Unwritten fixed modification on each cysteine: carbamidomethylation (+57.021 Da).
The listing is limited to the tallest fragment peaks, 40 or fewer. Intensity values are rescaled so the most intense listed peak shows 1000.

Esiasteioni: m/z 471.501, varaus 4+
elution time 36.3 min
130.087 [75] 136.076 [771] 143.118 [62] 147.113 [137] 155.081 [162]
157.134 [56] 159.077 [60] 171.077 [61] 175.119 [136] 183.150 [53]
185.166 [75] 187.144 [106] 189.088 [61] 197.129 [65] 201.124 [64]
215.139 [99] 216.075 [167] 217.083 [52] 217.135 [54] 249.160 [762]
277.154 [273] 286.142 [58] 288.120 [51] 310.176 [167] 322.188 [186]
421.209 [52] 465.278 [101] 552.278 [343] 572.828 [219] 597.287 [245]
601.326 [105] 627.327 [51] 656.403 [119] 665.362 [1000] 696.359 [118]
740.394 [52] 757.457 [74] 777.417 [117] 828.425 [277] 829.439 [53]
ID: LTDPEKFKDIVSAEYK 90%
Modified residues: none | Elemental formula: C86H135N19O28 | Backbone bonds with an ion: 6 of 15 | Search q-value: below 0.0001 | Order not shown by the fragments: L1-T2, P4-I10, S12-E14
Fragment matches:
136.076 → imm(Y)
597.287 → y5
310.176 → y2
147.113 → y1
696.359 → y6
777.417 → y13^2
187.144 → a2
215.139 → b2
130.087 → y1-NH3
197.129 → b2-H2O
421.209 → y3-H2O
288.120 → int SAE

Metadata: The sample originates from Giardia duodenalis assemblage B. Conditions of this sample: strain: WBC6; material: trophozoites; genotype: wild type (untransfected); medium: modified TYI-S-33. enzyme=trypsin. For these measurements the instrument was Q Exactive HF and fragmentation was done by HCD.